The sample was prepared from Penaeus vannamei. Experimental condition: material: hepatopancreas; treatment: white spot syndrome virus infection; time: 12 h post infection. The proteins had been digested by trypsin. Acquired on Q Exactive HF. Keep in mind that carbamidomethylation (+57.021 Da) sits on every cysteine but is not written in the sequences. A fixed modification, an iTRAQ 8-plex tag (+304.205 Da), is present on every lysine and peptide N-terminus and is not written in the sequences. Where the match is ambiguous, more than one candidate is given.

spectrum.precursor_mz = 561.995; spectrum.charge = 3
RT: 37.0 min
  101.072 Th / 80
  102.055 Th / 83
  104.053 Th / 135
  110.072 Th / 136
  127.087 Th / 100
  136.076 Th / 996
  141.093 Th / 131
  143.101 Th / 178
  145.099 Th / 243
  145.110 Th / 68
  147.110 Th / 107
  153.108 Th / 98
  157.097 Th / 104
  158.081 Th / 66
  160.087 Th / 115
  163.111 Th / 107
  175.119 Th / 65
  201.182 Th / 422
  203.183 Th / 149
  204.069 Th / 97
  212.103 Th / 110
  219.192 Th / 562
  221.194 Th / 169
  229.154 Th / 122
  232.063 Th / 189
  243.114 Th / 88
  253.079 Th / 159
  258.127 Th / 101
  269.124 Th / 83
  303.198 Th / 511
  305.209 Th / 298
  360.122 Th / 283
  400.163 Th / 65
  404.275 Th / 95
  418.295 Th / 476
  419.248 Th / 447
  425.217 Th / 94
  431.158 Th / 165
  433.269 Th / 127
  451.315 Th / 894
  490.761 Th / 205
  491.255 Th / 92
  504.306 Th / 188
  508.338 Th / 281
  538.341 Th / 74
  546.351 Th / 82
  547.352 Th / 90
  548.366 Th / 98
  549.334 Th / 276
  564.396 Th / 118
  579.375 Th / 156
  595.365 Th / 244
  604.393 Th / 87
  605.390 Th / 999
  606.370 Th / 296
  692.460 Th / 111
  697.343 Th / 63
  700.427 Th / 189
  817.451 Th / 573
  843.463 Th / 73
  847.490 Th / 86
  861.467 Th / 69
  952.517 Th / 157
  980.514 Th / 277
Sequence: IMGPNYVPGK, probability 0.99
Mods: only the fixed ones | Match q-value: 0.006
Assigned peaks:
104.053: imm M
136.076: imm Y
212.103: int(PN)
269.124: int(GPN)
303.198: y3++
305.209: cleaved tag
400.163: int(MGPN)
418.295: b1
451.315: y1
508.338: y2
549.334: b2
605.390: y3
817.451: b5
952.517: a6
980.514: b6